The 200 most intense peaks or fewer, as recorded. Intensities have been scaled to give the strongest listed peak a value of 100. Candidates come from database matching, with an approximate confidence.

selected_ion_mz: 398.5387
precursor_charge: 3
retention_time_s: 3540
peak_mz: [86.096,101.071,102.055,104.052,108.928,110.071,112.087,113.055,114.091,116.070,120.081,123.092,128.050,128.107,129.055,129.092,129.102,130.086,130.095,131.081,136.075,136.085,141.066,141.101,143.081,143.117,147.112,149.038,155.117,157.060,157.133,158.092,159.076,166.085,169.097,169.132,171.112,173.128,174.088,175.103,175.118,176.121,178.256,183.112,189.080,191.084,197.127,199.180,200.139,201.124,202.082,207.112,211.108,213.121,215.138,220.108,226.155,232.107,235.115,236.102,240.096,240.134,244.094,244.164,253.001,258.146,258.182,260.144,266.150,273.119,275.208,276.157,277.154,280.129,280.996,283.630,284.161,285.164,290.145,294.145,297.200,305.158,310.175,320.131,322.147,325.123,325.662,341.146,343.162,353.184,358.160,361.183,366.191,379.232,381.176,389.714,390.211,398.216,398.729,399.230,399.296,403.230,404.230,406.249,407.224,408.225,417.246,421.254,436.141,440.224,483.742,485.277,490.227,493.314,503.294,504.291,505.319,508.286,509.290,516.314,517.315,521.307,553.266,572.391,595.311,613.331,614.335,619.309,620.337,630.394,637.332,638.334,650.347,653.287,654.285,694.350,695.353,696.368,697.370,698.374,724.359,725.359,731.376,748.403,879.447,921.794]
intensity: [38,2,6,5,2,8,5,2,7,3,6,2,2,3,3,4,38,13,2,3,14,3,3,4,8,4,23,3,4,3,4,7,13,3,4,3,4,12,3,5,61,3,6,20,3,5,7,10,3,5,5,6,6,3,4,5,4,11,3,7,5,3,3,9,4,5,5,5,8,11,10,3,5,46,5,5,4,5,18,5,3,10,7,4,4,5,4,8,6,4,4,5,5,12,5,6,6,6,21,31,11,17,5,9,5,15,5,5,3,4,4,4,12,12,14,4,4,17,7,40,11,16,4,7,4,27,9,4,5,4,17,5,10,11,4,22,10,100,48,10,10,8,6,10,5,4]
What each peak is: 147.112 y1 +K; 275.208 y2 +K; 406.249 y3 +M; 505.319 y4 +V; 620.337 y5 +D; 748.403 y6 +Q; 879.447 y7 +M; 440.224 y7^2+; 483.742 y8^2+ +S; 129.102 y1-H2O; 130.086 y1-NH3; 258.182 y2-NH3; 731.376 y6-NH3; 366.191 y6-NH3^2+; 211.108 b2-NH3; 200.139 a2; 86.096 L/I immonium; 101.071 Q immonium; 104.052 M immonium
Call: INSMQDVMKK (0.90)
Elemental formula: C49H88N14O16S2; Precursor mass error: -0.1 ppm; Intensity explained: 15%; Backbone bonds with an ion: 8 of 9; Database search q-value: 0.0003

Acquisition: Sample conditions: organism: Saccharomyces cerevisiae. Proteins were proteolysed with trypsin. Fragmentation: HCD.